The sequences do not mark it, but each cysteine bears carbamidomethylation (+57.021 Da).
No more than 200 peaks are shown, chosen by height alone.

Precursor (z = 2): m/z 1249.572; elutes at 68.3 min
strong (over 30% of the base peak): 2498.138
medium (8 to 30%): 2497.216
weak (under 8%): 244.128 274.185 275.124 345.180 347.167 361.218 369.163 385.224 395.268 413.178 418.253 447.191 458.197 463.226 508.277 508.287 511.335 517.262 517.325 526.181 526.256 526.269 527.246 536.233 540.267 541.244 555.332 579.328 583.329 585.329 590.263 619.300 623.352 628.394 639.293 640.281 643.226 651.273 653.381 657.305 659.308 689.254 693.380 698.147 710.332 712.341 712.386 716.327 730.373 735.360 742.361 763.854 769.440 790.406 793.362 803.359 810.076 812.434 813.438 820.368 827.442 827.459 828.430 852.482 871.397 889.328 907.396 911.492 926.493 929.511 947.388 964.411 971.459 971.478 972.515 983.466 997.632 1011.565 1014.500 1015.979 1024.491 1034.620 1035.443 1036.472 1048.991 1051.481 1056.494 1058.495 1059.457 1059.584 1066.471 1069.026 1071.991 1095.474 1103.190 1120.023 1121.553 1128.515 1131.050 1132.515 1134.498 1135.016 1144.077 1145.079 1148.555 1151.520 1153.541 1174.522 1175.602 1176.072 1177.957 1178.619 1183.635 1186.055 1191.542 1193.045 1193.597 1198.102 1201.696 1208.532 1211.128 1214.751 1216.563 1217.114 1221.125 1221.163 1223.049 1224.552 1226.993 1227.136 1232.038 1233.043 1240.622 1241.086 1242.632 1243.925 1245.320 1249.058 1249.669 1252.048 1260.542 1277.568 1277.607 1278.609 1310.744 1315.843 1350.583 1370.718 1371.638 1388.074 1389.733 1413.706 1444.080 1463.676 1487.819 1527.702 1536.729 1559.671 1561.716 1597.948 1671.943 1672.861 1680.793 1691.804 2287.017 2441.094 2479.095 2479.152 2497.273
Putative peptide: NPNSIMYSGALEYSYDNAFSVR - high
Elemental formula: C110H160N28O37S; Intensity explained: 49%; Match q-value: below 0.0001; Protein: Type IX secretion system protein PorV domain-containing protein (D1631_08170, A0A3M7LDE2); Residues: 301-322
Fragment ions: 2498.138 is prec; 820.368 is b7; 2287.017 is y20; 657.305 is b6; 1463.676 is y12; 1135.016 is y20-H2O²⁺; 1058.495 is y9; 413.178 is b4; 526.256 is b5; 1350.583 is y11; 1277.568 is b12; 907.396 is b8; 361.218 is y3; 508.287 is y4; 1035.443 is b10; 1260.542 is b12-NH3; 640.281 is b6-NH3; 579.328 is y5; 274.185 is y2; 971.459 is y8; 693.380 is y6; 947.388 is b9-NH3; 964.411 is b9; 1527.702 is b14; 639.293 is b6-H2O; 1148.555 is b11

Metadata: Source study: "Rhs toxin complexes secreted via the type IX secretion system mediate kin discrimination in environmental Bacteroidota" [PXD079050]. The sample is from Chryseobacterium nematophagum. The sample: material: culture supernatant (secreted proteins); time: overnight culture; extract: TCA precipitation. enzyme=trypsin. Instrument used: timsTOF HT.